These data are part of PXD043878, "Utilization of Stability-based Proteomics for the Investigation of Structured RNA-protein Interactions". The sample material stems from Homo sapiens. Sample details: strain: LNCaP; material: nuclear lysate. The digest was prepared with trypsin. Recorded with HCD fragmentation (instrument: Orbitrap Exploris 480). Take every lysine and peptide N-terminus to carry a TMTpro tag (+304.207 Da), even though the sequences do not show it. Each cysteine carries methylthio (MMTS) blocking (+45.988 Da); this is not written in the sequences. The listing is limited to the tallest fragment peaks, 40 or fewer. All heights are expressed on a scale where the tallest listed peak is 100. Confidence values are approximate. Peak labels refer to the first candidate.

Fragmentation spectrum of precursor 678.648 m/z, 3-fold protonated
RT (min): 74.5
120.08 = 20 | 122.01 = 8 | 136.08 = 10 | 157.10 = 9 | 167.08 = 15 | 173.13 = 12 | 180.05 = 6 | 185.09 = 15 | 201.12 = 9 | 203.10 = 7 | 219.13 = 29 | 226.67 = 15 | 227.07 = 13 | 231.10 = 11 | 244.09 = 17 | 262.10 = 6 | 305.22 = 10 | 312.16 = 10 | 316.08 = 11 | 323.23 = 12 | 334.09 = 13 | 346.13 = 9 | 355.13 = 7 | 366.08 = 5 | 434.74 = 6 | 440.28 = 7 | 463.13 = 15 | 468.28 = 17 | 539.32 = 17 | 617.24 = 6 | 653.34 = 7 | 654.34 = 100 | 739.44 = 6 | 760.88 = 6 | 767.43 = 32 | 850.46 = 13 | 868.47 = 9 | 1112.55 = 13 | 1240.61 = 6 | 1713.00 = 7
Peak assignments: Imm-Y = 136.08; int PS-CO = 157.10; int PS-H2O = 167.08; int PS = 185.09; y2-H2O = 201.12; int TE-CO = 203.10; y2 = 219.13; int TE = 231.10; int DQ = 244.09; intact tag = 305.22; int PSC-H2O = 316.08; int PSC = 334.09; int TED = 346.13; int SCE = 366.08; a1 = 440.28; int PSCE = 463.13; b1 = 468.28; b2 = 539.32; b3 = 654.34; a4 = 739.44; b4 = 767.43; b5-H2O = 850.46; b5 = 868.47; b7 = 1112.55; b8 = 1240.61
Proposed peptides:
  YADLTEDQLPSCESL: 99%
Share of listed intensity explained: 74% | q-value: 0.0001 | Source protein: Phosphoglycerate mutase 1 (PGAM1, P18669) | Location: 142-156 | Neutral mass: 2032.922 Da | Order taken from the database: E6-D7, L9-E13, S14-L15